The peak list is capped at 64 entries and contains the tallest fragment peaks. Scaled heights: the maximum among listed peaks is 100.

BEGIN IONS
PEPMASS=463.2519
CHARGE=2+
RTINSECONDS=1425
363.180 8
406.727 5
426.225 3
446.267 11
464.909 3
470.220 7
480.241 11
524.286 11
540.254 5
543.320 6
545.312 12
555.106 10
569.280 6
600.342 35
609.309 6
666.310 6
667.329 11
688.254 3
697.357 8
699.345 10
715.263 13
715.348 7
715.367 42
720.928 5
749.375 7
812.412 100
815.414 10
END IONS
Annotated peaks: y4 at 446.267; y5 +P at 543.320; y6 +G at 600.342; y7 +N(deam) at 715.367; y8 +P at 812.412; b5 at 480.241; y7-H2O at 697.357
Peptide matches:
#1 IPN(deam)GPIADK (prob. 0.99)
Mods: deamidation on N3 | Formula: C41H68N10O14 | Explained intensity: 59% | Order not fixed by the main ion series: I6-K9

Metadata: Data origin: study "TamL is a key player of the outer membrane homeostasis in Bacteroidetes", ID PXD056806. The sample comes from Flavobacterium johnsoniae. Conditions of this sample: medium: CYE medium. Enzymatic digestion was performed using trypsin. Recorded on timsTOF Pro.